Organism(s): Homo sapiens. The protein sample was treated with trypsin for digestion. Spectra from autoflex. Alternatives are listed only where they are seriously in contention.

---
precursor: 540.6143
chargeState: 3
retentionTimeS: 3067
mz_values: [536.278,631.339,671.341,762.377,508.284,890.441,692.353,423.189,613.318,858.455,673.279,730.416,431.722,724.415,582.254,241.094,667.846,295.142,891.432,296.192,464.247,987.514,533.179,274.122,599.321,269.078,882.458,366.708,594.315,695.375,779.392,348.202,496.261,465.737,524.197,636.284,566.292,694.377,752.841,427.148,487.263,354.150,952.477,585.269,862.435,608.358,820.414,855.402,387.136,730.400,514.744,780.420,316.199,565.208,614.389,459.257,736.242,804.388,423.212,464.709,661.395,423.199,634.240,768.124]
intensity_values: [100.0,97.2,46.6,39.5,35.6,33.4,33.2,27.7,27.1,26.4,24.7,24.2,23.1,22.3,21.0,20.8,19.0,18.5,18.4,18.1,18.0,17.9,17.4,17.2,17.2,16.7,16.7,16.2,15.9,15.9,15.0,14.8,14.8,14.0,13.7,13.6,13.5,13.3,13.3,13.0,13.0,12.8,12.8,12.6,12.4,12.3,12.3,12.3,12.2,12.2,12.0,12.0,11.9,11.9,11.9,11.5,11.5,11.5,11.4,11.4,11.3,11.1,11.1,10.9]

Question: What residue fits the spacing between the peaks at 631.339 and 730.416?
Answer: Measured gap 99.077 versus residue mass 99.068: a match to valine (V).

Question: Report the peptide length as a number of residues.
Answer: Residues: 14.

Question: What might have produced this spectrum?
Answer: N(+0.98)GLHLPEQVQNEIK
Chance of being right: 0.95
Other contenders: none in contention

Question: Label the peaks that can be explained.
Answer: 631.339 y5, 730.416 y6, 858.455 y7, 987.514 y8, 599.321 y10++, 667.846 y11++, 423.199 b4, 536.278 b5, 762.377 b7, 890.441 b8, 508.284 a5, 862.435 a8, 348.202 internal-HLP